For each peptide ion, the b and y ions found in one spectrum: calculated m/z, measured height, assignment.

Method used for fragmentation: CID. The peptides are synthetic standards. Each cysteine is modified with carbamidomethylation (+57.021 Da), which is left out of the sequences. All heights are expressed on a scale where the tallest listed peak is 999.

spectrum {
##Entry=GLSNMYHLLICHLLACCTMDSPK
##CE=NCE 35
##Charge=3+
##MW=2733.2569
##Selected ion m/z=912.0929
MZ|RA|assignment
289.14|6|y5 2+
331.20|113|y3
339.66|10|y6 2+
372.19|2|b4
446.22|26|y4
503.23|48|b5
535.21|24|y9 2+
571.80|12|b10 2+
577.27|32|y5
591.75|24|y10 2+
648.29|56|y11 2+
651.82|10|b11 2+
666.29|40|b6
678.31|86|y6
716.82|159|y12 2+
720.35|596|b12 2+
776.89|999|b13 2+
796.84|200|y13 2+
803.35|144|b7
833.43|743|b14 2+
838.34|163|y7
853.38|227|y14 2+
868.95|368|b15 2+
916.43|50|b8
948.97|48|b16 2+
966.46|178|y16 2+
998.37|470|y8
1028.98|51|b17 2+
1029.52|277|b9
1034.99|659|y17 2+
1069.41|878|y9
1079.51|47|b18 2+
1142.60|250|b10
1145.03|82|b19 2+
1182.50|980|y10
1246.06|214|b21 2+
1295.58|265|y11
1302.63|174|b11
1339.12|8|y22 2+
1432.64|40|y12
1439.69|35|b12
1552.78|15|b13
1592.67|43|y13
1665.86|23|b14
1736.90|14|b15
1818.84|11|y15
}

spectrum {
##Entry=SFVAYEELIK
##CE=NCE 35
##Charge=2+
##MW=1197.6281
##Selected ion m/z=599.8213
MZ|RA|assignment
235.11|431|b2
260.20|65|y2
316.19|8|y5 2+
334.18|382|b3
373.28|34|y3
397.72|6|y6 2+
405.21|248|b4
433.24|1|y7 2+
482.77|202|y8 2+
502.32|89|y4
556.31|14|y9 2+
568.28|104|b5
631.37|230|y5
697.32|51|b6
794.43|671|y6
826.36|22|b7
865.47|999|y7
939.45|88|b8
964.53|847|y8
1052.53|242|b9
1111.60|1|y9
}

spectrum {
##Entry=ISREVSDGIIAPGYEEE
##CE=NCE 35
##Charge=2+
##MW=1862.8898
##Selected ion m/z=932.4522
MZ|RA|assignment
277.10|1|y2
357.22|3|b3
406.15|5|y3
479.25|2|b9 2+
486.27|8|b4
569.21|6|y4
571.31|3|b11 2+
585.34|33|b5
626.23|5|y5
648.35|7|b13 2+
672.37|15|b6
723.28|999|y6
729.88|5|b14 2+
787.39|80|b7
794.32|636|y7
794.40|636|b15 2+
832.39|4|y15 2+
844.42|17|b8
858.93|50|b16 2+
875.91|4|y16 2+
907.40|83|y8
957.50|149|b9
1020.49|7|y9
1070.58|636|b10
1077.51|33|y10
1141.62|960|b11
1192.54|9|y11
1238.67|7|b12
1279.57|23|y12
1295.70|7|b13
1378.64|2|y13
1458.76|26|b14
1507.68|3|y14
1587.80|13|b15
1663.78|1|y15
1750.81|1|y16
}

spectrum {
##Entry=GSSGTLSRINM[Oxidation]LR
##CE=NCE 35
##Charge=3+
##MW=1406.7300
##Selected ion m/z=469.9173
MZ|RA|assignment
145.06|50|b2
175.12|20|y1
218.12|5|y3 2+
232.09|3|b3
275.14|13|y4 2+
288.20|10|y2
289.11|11|b4
373.69|57|b8 2+
390.16|47|b5
409.74|334|y6 2+
430.24|86|b9 2+
435.24|48|y3
453.25|300|y7 2+
487.26|10|b10 2+
503.25|36|b6
509.79|255|y8 2+
549.28|88|y4
560.32|183|y9 2+
560.77|183|b11 2+
588.83|253|y10 2+
590.28|117|b7
617.32|18|b12 2+
632.35|999|y11 2+
662.37|35|y5
746.38|10|b8
}

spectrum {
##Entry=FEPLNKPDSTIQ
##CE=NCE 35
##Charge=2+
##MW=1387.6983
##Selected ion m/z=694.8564
MZ|RA|assignment
260.16|13|y2
277.12|43|b2
361.21|3|y3
365.20|1|b6 2+
374.17|4|b3
448.24|11|y4
471.24|3|b8 2+
487.26|44|b4
508.27|3|y9 2+
556.80|999|y10 2+
563.27|6|y5
565.28|18|b10 2+
601.30|28|b5
621.32|14|y11 2+
621.82|49|b11 2+
660.32|57|y6
729.39|19|b6
788.41|28|y7
826.45|1|b7
902.46|45|y8
941.47|9|b8
1015.54|9|y9
1028.50|6|b9
1112.59|118|y10
1129.55|18|b10
1241.64|11|y11
1242.64|86|b11
}

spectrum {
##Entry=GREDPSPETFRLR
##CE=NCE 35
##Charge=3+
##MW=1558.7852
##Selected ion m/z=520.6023
MZ|RA|assignment
172.09|1|b3 2+
175.12|10|y1
214.13|8|b2
278.13|3|b5 2+
288.20|6|y2
296.19|3|y4 2+
321.65|5|b6 2+
343.17|7|b3
346.71|57|y5 2+
370.17|8|b7 2+
411.24|16|y6 2+
434.69|9|b8 2+
444.30|5|y3
458.20|513|b4
459.76|34|y7 2+
485.22|14|b9 2+
503.28|57|y8 2+
551.80|999|y9 2+
555.25|4|b5
558.75|2|b10 2+
591.37|4|y4
609.32|10|y10 2+
636.80|18|b11 2+
642.28|28|b6
673.84|11|y11 2+
692.42|9|y5
693.34|19|b12 2+
739.34|3|b7
751.89|1|y12 2+
821.46|4|y6
868.38|19|b8
918.52|4|y7
969.43|1|b9
1102.60|1|y9
}

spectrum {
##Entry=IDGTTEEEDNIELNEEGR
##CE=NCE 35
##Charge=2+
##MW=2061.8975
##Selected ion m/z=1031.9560
MZ|RA|assignment
361.18|81|y3
387.19|7|b4
488.24|4|b5
490.23|138|y4
537.26|3|y9 2+
604.27|445|y5
617.28|34|b6
659.30|2|y11 2+
717.35|521|y6
723.82|7|y12 2+
746.32|36|b7
788.34|8|y13 2+
838.87|16|y14 2+
846.40|999|y7
875.36|63|b8
889.39|14|y15 2+
917.90|140|y16 2+
959.48|169|y8
975.41|42|y17 2+
990.39|151|b9
1073.52|216|y9
1104.43|94|b10
1188.55|287|y10
1217.52|315|b11
1317.59|236|y11
1346.56|149|b12
1446.63|247|y12
1459.64|128|b13
1573.69|62|b14
1575.68|115|y13
1676.72|64|y14
1702.73|33|b15
1777.77|5|y15
1831.77|45|b16
1834.79|3|y16
1888.79|5|b17
}

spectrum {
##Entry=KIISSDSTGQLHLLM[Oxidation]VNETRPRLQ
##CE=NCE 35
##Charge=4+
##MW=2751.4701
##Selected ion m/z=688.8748
MZ|RA|assignment
242.19|62|b2
257.16|21|y4 2+
260.16|16|y2
265.17|5|b5 2+
322.68|7|b6 2+
335.21|12|y5 2+
338.52|50|y8 3+
355.27|77|b3
366.20|5|b7 2+
371.54|14|y9 3+
385.74|447|y6 2+
416.26|21|y3
420.56|12|y10 3+
423.23|16|b12 3+
442.30|63|b4
445.23|17|b9 2+
450.26|75|y7 2+
458.25|27|y11 3+
460.92|15|b13 3+
507.28|48|y8 2+
509.26|24|b10 2+
513.31|129|y4
529.33|35|b5
541.63|353|y13 3+
547.63|28|b15 3+
556.81|92|y9 2+
579.33|138|y14 3+
580.65|107|b16 3+
618.66|52|b17 3+
622.01|104|y15 3+
630.33|352|y10 2+
634.34|533|b12 2+
641.02|224|y16 3+
644.36|254|b6
661.68|74|b18 3+
674.70|380|y17 3+
695.36|6|b19 3+
703.71|642|y18 3+
731.39|53|b7
742.05|426|y19 3+
743.41|836|y12 2+
747.39|82|b20 3+
747.42|82|b14 2+
770.46|43|y6
771.07|999|y20 3+
811.94|841|y13 2+
820.94|142|b15 2+
831.78|441|b22 3+
832.44|433|b8
870.47|236|b16 2+
875.47|985|y23 3+
889.46|74|b9
899.51|19|y7
927.49|75|b17 2+
932.51|87|y15 2+
961.03|337|y16 2+
992.01|235|b18 2+
1011.55|155|y17 2+
1013.55|22|y8
1017.52|165|b10
1042.54|12|b19 2+
1055.07|165|y18 2+
1112.58|125|y19 2+
1112.62|125|y9
1120.59|3|b20 2+
1130.61|147|b11
1156.09|112|y20 2+
1169.12|45|b21 2+
1267.66|9|b12
1622.88|3|y13
1640.87|1|b15
}

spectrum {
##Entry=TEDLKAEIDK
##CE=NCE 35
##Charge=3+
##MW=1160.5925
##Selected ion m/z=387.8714
MZ|RA|assignment
147.11|28|y1
188.12|3|y3 2+
231.10|197|b2
262.14|9|y2
288.16|47|y5 2+
294.16|11|b5 2+
346.12|166|b3
352.20|52|y6 2+
375.22|343|y3
394.20|2|b7 2+
408.74|394|y7 2+
450.74|11|b8 2+
459.21|31|b4
466.26|999|y8 2+
504.27|23|y4
508.25|41|b9 2+
530.78|238|y9 2+
575.30|73|y5
587.30|7|b5
658.34|1|b6
703.40|19|y6
787.38|5|b7
816.48|2|y7
900.47|2|b8
}

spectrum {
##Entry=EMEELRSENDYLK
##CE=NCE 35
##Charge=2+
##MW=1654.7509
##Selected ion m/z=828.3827
MZ|RA|assignment
260.20|82|y2
261.09|25|b2
390.13|17|b3
391.19|4|y6 2+
423.26|453|y3
434.71|1|y7 2+
438.20|1|b7 2+
512.76|7|y8 2+
519.18|16|b4
538.29|58|y4
569.30|201|y9 2+
617.26|45|b10 2+
632.26|12|b5
633.82|222|y10 2+
652.33|174|y5
698.34|129|y11 2+
698.79|129|b11 2+
755.33|38|b12 2+
763.86|509|y12 2+
781.37|37|y6
788.36|129|b6
868.40|170|y7
875.39|35|b7
1004.44|211|b8
1024.51|83|y8
1118.48|101|b9
1137.59|135|y9
1233.51|999|b10
1266.63|33|y10
1395.68|39|y11
1396.57|466|b11
1509.65|556|b12
1526.72|8|y12
}

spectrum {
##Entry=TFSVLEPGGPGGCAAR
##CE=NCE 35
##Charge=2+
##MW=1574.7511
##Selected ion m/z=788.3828
MZ|RA|assignment
246.16|3|y2
249.12|6|b2
317.19|5|y3
336.16|3|b3
373.17|1|y8 2+
435.22|10|b4
450.21|11|y10 2+
477.22|14|y4
514.73|6|y11 2+
534.25|7|y5
548.31|30|b5
571.27|10|y12 2+
591.27|3|y6
620.81|12|y13 2+
664.32|56|y14 2+
677.35|179|b6
688.32|51|y7
737.86|4|y15 2+
745.34|34|y8
774.40|10|b7
802.36|17|y9
831.42|18|b8
888.45|29|b9
899.42|999|y10
985.50|2|b10
1028.46|203|y11
1042.52|6|b11
1099.54|5|b12
1141.54|93|y12
1240.61|8|y13
1259.57|4|b13
1327.64|9|y14
1330.61|6|b14
1401.65|17|b15
}

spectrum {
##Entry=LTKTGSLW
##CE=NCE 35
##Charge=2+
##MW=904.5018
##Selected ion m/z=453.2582
MZ|RA|assignment
205.10|165|y1
215.14|75|b2
251.16|7|b5 2+
318.18|44|y2
343.23|30|b3
346.19|17|y6 2+
351.21|9|b7 2+
405.21|23|y3
444.28|999|b4
462.23|23|y4
501.30|13|b5
563.28|55|y5
588.34|22|b6
691.38|201|y6
701.42|193|b7
792.43|66|y7
}

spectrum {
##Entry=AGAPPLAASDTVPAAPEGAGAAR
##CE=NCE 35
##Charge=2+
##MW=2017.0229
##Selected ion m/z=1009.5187
MZ|RA|assignment
317.19|1|y3
374.21|10|y4
394.21|2|b5
445.25|2|y5
484.25|1|y11 2+
502.27|27|y6
507.29|30|b6
578.33|60|b7
584.31|3|y13 2+
631.32|6|y7
641.82|1|y14 2+
649.37|58|b8
728.37|307|y8
736.40|27|b9
799.41|67|y9
851.43|36|b10
861.44|5|y19 2+
870.44|13|y10
909.97|773|y20 2+
945.49|20|y21 2+
952.47|33|b11
967.50|999|y11
974.00|2|y22 2+
1051.54|350|b12
1066.56|65|y12
1148.59|6|b13
1167.61|62|y13
1219.63|31|b14
1282.64|40|y14
1290.67|152|b15
1369.67|97|y15
1387.72|1|b16
1440.71|107|y16
1511.74|50|y17
1516.76|10|b17
1573.79|2|b18
1624.83|1|y18
1644.82|10|b19
1701.84|1|b20
1721.88|12|y19
1772.88|4|b21
1818.93|1|y20
1843.92|8|b22
}